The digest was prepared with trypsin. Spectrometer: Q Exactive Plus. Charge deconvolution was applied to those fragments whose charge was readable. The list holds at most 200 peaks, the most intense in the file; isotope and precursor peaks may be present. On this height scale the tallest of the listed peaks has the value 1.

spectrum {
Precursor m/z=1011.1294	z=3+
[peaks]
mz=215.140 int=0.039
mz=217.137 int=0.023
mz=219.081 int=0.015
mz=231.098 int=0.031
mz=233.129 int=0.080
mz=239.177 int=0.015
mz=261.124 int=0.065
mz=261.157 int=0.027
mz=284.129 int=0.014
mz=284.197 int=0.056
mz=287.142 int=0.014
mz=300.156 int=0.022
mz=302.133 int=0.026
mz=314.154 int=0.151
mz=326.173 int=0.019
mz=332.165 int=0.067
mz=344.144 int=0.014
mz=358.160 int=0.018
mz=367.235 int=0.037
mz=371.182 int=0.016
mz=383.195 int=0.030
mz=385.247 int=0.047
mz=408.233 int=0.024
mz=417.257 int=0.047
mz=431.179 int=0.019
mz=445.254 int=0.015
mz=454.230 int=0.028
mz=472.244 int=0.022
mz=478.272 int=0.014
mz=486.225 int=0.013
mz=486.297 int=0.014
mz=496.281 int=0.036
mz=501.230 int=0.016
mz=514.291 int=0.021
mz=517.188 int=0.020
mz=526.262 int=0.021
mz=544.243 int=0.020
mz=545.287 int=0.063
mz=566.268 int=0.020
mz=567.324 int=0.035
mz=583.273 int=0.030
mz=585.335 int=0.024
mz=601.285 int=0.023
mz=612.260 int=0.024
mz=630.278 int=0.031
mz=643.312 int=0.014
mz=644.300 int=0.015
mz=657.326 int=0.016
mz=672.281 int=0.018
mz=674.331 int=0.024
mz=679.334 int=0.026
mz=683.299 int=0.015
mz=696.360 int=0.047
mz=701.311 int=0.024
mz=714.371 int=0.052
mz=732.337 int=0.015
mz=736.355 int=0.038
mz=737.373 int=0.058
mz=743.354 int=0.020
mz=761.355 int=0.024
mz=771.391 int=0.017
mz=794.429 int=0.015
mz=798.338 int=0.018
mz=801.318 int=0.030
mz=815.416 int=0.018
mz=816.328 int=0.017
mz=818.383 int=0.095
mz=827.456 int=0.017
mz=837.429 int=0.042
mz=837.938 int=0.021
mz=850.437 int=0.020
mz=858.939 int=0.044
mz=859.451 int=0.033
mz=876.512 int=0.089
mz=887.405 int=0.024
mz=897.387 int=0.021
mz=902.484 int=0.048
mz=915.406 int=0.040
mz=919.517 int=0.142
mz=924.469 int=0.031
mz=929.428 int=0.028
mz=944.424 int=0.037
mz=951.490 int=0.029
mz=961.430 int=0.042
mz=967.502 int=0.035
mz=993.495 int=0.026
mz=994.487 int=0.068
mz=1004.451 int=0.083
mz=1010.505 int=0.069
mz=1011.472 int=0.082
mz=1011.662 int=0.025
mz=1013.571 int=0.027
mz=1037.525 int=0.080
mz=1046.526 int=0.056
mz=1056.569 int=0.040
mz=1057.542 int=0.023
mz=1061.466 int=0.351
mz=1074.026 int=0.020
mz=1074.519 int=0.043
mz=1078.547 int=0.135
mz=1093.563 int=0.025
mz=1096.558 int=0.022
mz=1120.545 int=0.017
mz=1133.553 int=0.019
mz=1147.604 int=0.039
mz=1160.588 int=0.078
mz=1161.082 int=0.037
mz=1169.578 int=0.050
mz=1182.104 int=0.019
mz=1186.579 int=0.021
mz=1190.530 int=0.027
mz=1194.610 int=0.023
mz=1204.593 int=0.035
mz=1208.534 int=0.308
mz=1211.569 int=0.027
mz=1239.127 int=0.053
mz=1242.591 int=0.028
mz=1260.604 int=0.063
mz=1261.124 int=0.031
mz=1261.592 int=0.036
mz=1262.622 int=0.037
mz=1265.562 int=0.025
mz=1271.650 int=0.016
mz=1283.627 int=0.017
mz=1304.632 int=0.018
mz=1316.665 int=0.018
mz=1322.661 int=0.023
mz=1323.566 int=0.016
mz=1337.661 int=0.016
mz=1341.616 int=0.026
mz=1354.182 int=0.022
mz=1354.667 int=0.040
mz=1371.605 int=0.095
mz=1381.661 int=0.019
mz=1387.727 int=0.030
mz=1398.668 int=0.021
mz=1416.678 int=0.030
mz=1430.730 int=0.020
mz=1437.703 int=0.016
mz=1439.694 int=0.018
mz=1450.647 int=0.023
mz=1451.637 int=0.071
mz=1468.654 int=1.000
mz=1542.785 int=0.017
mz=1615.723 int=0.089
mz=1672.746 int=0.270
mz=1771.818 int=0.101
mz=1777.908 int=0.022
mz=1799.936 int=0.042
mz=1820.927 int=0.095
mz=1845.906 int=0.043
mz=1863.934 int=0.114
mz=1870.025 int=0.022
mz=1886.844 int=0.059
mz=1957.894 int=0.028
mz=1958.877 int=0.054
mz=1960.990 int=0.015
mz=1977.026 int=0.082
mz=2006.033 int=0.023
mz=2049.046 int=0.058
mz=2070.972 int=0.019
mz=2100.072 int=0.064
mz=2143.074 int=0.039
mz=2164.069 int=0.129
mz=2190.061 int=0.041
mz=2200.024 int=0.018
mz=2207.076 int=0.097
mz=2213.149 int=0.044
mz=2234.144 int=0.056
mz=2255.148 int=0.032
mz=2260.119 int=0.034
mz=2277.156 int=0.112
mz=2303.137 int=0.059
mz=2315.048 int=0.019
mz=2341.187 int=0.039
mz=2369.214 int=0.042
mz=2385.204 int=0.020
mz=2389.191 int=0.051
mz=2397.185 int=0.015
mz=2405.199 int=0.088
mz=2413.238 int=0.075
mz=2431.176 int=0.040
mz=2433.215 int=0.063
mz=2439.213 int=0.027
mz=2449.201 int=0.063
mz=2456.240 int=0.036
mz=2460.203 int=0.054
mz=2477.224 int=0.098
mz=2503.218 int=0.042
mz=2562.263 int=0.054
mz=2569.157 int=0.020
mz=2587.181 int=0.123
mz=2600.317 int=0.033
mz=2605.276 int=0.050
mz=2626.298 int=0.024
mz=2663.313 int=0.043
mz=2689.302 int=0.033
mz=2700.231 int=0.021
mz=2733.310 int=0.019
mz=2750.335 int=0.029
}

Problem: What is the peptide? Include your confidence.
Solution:
1. LSMLGSQDEIADVGFPYFGGEGSEHFNK, probability 0.99

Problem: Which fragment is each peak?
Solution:
mz,ion
219.081,internal SM
233.129,internal PY-28
261.124,internal PY
261.157,y2
300.156,internal IAD
314.154,b3-18
332.165,b3
358.160,internal DEI
417.257,a4
445.254,b4
486.225,internal QDEI
545.287,y4
674.331,y5
743.354,y6-18
761.355,y6
818.383,y7
944.424,y26^3
961.430,b9
1004.451,y9
1046.526,a10
1061.466,y10
1074.519,b10
1190.530,y11-18
1208.534,y11
1265.562,y23^2
1371.605,y12
1398.668,b14-18
1416.678,b14
1450.647,y13-18
1451.637,y13-17
1468.654,y13
1615.723,y14
1672.746,y15
1771.818,y16
1886.844,y17
1957.894,y18
2070.972,y19
2200.024,y20
2315.048,y21
2569.157,y24-18
2700.231,y25